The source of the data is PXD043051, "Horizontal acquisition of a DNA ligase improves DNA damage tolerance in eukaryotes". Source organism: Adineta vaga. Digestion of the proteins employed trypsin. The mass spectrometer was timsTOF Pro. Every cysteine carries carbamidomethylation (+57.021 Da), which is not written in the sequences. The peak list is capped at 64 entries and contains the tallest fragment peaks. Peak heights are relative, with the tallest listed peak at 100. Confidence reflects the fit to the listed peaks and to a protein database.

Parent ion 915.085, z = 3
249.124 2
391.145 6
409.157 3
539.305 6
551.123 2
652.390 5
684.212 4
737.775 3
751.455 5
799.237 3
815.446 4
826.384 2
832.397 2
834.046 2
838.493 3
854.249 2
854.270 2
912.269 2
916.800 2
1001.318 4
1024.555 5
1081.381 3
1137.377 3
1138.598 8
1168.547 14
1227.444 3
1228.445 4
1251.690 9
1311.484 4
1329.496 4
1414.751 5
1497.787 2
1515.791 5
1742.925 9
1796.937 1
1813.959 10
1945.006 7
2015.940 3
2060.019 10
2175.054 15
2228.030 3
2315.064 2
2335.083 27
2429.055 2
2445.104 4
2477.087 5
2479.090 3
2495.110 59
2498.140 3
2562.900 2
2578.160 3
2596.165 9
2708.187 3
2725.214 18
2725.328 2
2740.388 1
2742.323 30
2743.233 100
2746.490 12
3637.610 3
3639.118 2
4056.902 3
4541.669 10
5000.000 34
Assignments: 539.31 [y4] | 652.39 [y5 +L] | 751.46 [y6 +V] | 838.49 [y7 +S] | 1024.56 [y9 +DA] | 1138.60 [y10 +N] | 1251.69 [y11 +L] | 1414.75 [y12 +Y] | 1515.79 [y13 +T] | 1742.93 [y15 +NL] | 1813.96 [y16 +A] | 1945.01 [y17 +M] | 2060.02 [y18 +D] | 2175.05 [y19 +D] | 2335.08 [y20 +C] | 2495.11 [y21 +C] | 2596.17 [y22 +T] | 249.12 [b2 +FT] | 409.16 [b3 +C] | 684.21 [b5 +CD] | 799.24 [b6 +D] | 1001.32 [b8 +MA] | 1228.45 [b10 +NL] | 1329.50 [b11 +T] | 1497.79 [y13-H2O] | 1796.94 [y16-NH3] | 2477.09 [y21-H2O] | 2578.16 [y22-H2O] | 391.15 [b3-H2O] | 912.27 [b7-H2O] | 1311.48 [b11-H2O] | 2743.23 [parent] | 551.12 [int(CCDD)]
Candidates, best first:
1. FTCCDDMANLTYLNDASVLHNLR, probability 99%
Matched intensity: 66%
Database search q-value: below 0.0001
Neutral mass: 2742.233 Da
Stretches of unproven order: N9-L10, D15-A16, H20-R23